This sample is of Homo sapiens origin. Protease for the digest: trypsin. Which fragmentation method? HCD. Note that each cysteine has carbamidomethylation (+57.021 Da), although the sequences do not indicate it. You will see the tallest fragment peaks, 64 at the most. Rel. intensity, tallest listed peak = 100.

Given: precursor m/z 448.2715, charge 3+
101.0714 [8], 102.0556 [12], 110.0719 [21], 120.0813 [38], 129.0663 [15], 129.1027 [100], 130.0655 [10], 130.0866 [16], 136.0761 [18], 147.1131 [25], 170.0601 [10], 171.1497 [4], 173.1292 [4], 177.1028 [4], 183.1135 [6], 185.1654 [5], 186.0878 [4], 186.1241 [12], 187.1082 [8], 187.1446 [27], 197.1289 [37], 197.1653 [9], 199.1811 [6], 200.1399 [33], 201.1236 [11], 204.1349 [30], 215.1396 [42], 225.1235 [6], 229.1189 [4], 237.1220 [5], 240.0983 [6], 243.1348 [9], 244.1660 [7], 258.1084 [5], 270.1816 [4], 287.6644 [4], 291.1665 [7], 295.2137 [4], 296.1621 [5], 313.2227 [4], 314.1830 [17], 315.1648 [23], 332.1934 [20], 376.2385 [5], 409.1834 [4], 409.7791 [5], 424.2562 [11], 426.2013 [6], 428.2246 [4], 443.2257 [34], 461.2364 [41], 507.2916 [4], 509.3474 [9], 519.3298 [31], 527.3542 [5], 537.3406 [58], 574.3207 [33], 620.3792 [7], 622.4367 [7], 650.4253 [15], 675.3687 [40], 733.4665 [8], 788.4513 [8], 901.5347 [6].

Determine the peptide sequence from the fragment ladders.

Precursor (3+) at m/z 448.2715: neutral mass 1341.793 Da.

y ions, from the C-terminus, starting at water plus a proton (19.018):
y1 147.1131: +128.0953 = K
y2 204.1349: +57.0218 = G
y3 332.1934: +128.0585 = Q
y4 461.2364: +129.0430 = E
y5 574.3207: +113.0843 = L/I
y6 675.3687: +101.0480 = T
y7 788.4513: +113.0826 = L/I
y8 901.5347: +113.0834 = L/I
Last y -> MH+ (whole peptide): 441.27 = a gap (residues unknown)

These singly charged ions give only part of the sequence: [441.27 Da]LLTLEQGK. Any L could be I.

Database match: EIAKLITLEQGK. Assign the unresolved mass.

- EIAK: calculated 441.259, observed 441.27
Its calculated mass is 1341.787 Da, and the precursor gives 1341.793.

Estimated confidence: confident, 99%
Fragment ions: 101.0714: Imm-Q, 102.0556: a1, 129.1027: y1-18, 130.0866: y1-17, 147.1131: y1, 186.0878: internal QG, 186.1241: y2-18, 187.1082: y2-17, 200.1399: internal AK, 204.1349: y2, 215.1396: a2, 225.1235: b2-18, 240.0983: internal EQ-18, 243.1348: b2, 258.1084: internal EQ, 287.6644: y5^2+, 296.1621: b3-18, 313.2227: internal IAK, 314.1830: y3-18, 315.1648: y3-17, 332.1934: y3, 376.2385: b7-18^2+, 424.2562: b4-18, 443.2257: y4-18, 461.2364: y4, 537.3406: b5-18, 574.3207: y5, 650.4253: b6-18, 675.3687: y6, 788.4513: y7, 901.5347: y8